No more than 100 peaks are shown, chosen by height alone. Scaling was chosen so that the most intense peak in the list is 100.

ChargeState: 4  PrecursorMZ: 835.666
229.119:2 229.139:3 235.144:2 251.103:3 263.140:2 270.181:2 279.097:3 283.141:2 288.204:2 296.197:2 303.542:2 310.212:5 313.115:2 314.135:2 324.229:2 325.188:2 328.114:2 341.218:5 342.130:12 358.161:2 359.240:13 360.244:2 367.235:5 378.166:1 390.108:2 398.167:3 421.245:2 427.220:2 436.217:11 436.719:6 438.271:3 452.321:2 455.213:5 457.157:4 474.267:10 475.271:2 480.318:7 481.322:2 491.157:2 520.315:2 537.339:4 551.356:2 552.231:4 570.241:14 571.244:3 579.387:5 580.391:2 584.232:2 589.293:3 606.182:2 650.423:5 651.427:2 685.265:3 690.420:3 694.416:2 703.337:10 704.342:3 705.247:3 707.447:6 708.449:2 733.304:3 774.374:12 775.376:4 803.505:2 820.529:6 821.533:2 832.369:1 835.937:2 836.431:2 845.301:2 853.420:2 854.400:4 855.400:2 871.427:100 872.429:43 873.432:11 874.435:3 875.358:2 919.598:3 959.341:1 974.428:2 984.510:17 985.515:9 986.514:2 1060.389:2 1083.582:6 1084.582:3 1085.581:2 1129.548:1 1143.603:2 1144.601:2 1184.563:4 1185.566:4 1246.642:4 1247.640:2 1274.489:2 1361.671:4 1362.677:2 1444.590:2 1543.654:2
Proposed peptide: LNIPIVGIVDTNC(+57.02)DPDEIDYVIPANDDAIR
Estimated confidence: 0.99
Chemical formula: C145H231N37O51S; Taxon: Staphylococcus aureus; Residues whose order the peaks leave open: L1-I3, D10-I18, I29-R30
Peak annotations: 288.204 = y2; 359.240 = y3; 474.267 = y4; 589.293 = y5; 703.337 = y6; 774.374 = y7; 871.427 = y8; 436.217 = y8^2+; 984.510 = y9; 1083.582 = y10; 1246.642 = y11; 1361.671 = y12; 341.218 = b3; 438.271 = b4; 551.356 = b5; 650.423 = b6; 707.447 = b7; 820.529 = b8; 919.598 = b9; 853.420 = y8-H2O; 854.400 = y8-NH3; 421.245 = b4-NH3; 690.420 = b7-NH3; 803.505 = b8-NH3; 229.119 = int ID; 235.144 = int YV-CO; 251.103 = int DY-CO; 263.140 = int YV; 270.181 = int IVG; 279.097 = int DY; 283.141 = int PAN; 310.212 = int PIV; 324.229 = int IPI; 325.188 = int NIP; 328.114 = int DPD; 342.130 = int PDE; 358.161 = int DEI; 367.235 = int PIVG; 378.166 = int DYV; 390.108 = int NC(+57.02)D; 398.167 = int PAND; 455.213 = int PDEI; 457.157 = int DPDE; 480.318 = int PIVGI; 491.157 = int DTNC(+57.02); 570.241 = int PDEID; 579.387 = int PIVGIV; 584.232 = int PANDDA; 733.304 = int PDEIDY; 360.244 = y3 isotope; 436.719 = y8^2+ isotope; 475.271 = y4 isotope; 481.322 = int PIVGI isotope; 571.244 = int PDEID isotope; 580.391 = int PIVGIV isotope; 651.427 = b6 isotope; 704.342 = y6 isotope; 708.449 = b7 isotope; 775.376 = y7 isotope; 821.533 = b8 isotope; 855.400 = y8-NH3 isotope; 872.429 = y8 isotope; 873.432 = y8 2nd isotope; 874.435 = y8 3rd isotope; 985.515 = y9 isotope; 986.514 = y9 2nd isotope; 1084.582 = y10 isotope; 1085.581 = y10 2nd isotope; 1247.640 = y11 isotope; 1362.677 = y12 isotope

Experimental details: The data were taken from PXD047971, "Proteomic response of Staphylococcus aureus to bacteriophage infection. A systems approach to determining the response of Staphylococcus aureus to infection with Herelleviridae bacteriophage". Species sampled: Staphylococcus aureus. Conditions of this sample: strain: SA191REV (sequence type 239); material: cells; medium: LB. Protein digestion was performed with trypsin. Data acquired on Q Exactive HF.